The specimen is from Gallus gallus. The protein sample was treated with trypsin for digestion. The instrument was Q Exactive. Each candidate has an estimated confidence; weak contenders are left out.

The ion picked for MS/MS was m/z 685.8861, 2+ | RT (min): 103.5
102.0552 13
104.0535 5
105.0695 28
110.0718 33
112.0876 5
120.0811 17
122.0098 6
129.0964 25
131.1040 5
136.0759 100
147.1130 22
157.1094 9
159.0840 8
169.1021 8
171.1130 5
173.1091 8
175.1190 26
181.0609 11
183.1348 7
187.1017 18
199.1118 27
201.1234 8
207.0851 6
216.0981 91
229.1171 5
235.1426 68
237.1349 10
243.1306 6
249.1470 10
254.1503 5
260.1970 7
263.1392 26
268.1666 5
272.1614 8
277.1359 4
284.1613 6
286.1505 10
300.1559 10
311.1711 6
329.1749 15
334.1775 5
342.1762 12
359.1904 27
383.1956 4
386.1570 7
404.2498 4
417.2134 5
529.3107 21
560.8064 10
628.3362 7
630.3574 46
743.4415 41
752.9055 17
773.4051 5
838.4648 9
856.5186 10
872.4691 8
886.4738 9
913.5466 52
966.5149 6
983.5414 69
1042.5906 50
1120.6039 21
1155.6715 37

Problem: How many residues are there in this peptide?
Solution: Its length is 13 residues.

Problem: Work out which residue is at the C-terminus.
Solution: R = arginine.

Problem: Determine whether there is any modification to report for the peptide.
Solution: None to report.

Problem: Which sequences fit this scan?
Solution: SQIEGLITGLPSR
Confidence in the match: 0.99
Next best: -

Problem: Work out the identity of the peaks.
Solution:
102.06 imm. E
112.09 imm. R-NH3
157.11 y1-H2O
175.12 y1
216.10 b2
254.15 int ITG-H2O
268.17 int GLP
272.16 int ITG
300.16 int IEG
311.17 b3-H2O
342.18 y3-NH3
529.31 y5
628.34 b6
630.36 y6
743.44 y7
856.52 y8
913.55 y9
1042.59 y10
1155.67 y11

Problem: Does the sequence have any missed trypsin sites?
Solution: Missed cleavages: none.

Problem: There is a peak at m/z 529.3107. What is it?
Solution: Ion y5 is the peak at m/z 529.3107: the last 5 residues (GLPSR), charge 1+.

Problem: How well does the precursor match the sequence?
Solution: Calc. m/z 685.8855, error +0.8 ppm.

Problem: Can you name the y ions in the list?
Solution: y1, y5, y6, y7, y8, y9, y10 and y11.